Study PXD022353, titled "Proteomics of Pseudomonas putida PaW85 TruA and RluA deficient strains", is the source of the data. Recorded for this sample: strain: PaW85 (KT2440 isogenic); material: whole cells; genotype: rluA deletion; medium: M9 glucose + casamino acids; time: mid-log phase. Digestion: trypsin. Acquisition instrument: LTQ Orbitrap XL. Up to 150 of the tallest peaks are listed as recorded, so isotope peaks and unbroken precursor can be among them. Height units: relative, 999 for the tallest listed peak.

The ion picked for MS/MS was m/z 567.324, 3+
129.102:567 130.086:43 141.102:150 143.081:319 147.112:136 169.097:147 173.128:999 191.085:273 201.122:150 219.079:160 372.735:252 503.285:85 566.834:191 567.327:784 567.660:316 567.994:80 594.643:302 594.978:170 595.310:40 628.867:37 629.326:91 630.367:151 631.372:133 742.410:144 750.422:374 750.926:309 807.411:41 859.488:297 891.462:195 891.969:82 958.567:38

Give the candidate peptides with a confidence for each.
1. TVDKGQIVDLKEQVK - high

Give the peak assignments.
129.102: y1-18, 130.086: y1-17, 147.112: y1, 173.128: a2, 201.122: b2, 372.735: y6^2+, 503.285: y4, 567.327: parent^3+, 567.660: parent^3+ M+1, 567.994: parent^3+ M+2, 628.867: y11^2+, 629.326: b6, 742.410: b7, 750.422: y13^2+, 750.926: y13^2+ M+1, 859.488: y7, 958.567: y8

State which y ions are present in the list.
y1, y4, y6, y7, y8, y11 and y13.

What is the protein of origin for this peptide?
Transposase (PP_4091, Q88FK3), residues 27 to 41 (not unique: other genes encoding it, 1).

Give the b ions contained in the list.
b2, b6 and b7.